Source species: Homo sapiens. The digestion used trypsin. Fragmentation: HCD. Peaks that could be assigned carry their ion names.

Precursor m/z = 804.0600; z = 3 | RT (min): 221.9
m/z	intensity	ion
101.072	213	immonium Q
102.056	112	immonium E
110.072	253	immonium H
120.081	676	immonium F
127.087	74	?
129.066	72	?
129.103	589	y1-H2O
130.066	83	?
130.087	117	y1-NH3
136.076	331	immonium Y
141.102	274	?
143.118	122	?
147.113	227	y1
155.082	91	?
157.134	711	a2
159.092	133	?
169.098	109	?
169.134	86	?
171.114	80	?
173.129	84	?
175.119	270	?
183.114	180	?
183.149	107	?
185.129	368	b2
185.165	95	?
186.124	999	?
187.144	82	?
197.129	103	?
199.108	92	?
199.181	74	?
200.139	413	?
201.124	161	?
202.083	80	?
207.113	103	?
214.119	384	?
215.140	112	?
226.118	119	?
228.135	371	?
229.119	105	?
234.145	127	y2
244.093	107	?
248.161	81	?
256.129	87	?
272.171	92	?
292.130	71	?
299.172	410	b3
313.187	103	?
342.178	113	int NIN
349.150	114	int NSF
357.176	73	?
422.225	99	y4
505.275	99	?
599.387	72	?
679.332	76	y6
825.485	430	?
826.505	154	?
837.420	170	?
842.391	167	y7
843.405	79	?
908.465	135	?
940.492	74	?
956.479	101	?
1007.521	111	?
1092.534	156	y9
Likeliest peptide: AININSFVEC(cam)GIHLYQESTSK
Reliability: 90%
Mods: carbamidomethylation on C10
Bonds covered: 8 of 20
From protein: NLR family CARD domain-containing protein 4 (NLRC4, Q9NPP4)
Protein positions: 548-568
Residues whose order the peaks leave open: A1-I2, I4-I12, H13-L14, Q16-E17, S18-T19